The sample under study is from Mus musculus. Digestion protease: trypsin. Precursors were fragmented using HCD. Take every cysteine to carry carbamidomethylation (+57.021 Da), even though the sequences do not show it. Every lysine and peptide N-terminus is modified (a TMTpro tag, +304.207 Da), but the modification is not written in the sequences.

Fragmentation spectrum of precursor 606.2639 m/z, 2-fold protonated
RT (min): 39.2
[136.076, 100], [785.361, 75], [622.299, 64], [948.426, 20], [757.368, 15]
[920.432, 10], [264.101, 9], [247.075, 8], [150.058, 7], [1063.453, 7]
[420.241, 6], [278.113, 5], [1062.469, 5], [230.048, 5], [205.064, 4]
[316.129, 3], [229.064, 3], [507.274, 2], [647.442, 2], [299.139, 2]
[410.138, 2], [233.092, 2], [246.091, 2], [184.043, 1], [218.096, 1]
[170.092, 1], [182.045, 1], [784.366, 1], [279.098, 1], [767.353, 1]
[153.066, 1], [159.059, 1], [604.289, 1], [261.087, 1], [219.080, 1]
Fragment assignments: y1 +M at 150.058, y2 +N at 264.101, b1 +D at 420.241, b2 +S at 507.274, b3 +D at 622.299, b4 +Y at 785.361, b5 +Y at 948.426, b6 +N at 1062.469, y2-H2O at 246.091, y2-NH3 at 247.075, y3-NH3 at 410.138, b3-H2O at 604.289, b4-H2O at 767.353, a4 at 757.368, a5 at 920.432, int YN at 278.113, int DY at 279.098, immonium Y at 136.076
Best match: DSDYYNM
Assignment confidence: 0.99
Runners-up: -
PTMs: only the fixed ones
Formula: C46[13C]7H75N9[15N]2O19S
Monoisotopic mass: 1210.5137 Da
Intensity explained: 90%
Bonds covered: 6 of 6
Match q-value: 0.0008
Organism: Mus musculus
Neutral mass: 1210.513 Da
Termini: one end was not made by the enzyme
Residues whose order the peaks leave open: none